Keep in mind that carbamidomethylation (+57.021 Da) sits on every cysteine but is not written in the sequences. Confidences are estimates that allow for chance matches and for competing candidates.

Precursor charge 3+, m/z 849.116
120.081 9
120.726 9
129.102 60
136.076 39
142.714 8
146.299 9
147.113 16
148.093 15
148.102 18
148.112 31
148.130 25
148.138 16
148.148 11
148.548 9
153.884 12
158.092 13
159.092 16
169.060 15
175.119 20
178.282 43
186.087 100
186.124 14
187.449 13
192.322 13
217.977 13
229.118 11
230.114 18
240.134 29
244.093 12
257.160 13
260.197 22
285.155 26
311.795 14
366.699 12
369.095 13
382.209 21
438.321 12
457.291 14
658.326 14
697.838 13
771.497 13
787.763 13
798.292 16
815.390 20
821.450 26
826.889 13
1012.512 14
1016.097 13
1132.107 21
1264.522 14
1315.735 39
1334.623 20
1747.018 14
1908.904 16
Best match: ANVESGKEWTKPGNLIGNGAYVLK, high, 90%
Chemical formula: C114H181N31O35; Theoretical neutral mass: 2544.3336 Da; Intensity explained: 42%; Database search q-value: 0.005; Taxon: Escherichia coli; Stretches of unproven order: A1-N2, E4-E8, W9-K11, P12-I16, G17-A20, Y21-V22
Peak labels: y1-H2O = 129.102, Imm-Y = 136.076, y1 = 147.113, a2 = 158.092, Imm-W = 159.092, b2-NH3 = 169.060, b2 = 186.087, a3 = 257.160, y2 = 260.197, b3 = 285.155, internal PGNL = 382.209, b8 = 815.390, y8 = 821.450, b20^2 = 1012.512, y13 = 1315.735

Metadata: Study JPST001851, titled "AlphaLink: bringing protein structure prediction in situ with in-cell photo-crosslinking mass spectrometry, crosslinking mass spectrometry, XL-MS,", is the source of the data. Sample species: Escherichia coli. The sample: run type: fraction series; strain: K12; material: cells; treatment: photo-leucine labelling and in-cell UV crosslinking; dose: 0.75 mM photo-leucine; time: 22 h growth; medium: M9 minimal medium with 0.2% glucose; extract: membrane fraction, crosslinked peptides enriched by SCX and SEC; fraction: SCX20_SEC10. Proteins were subjected to digestion with trypsin. The spectra were recorded on Orbitrap Fusion Lumos.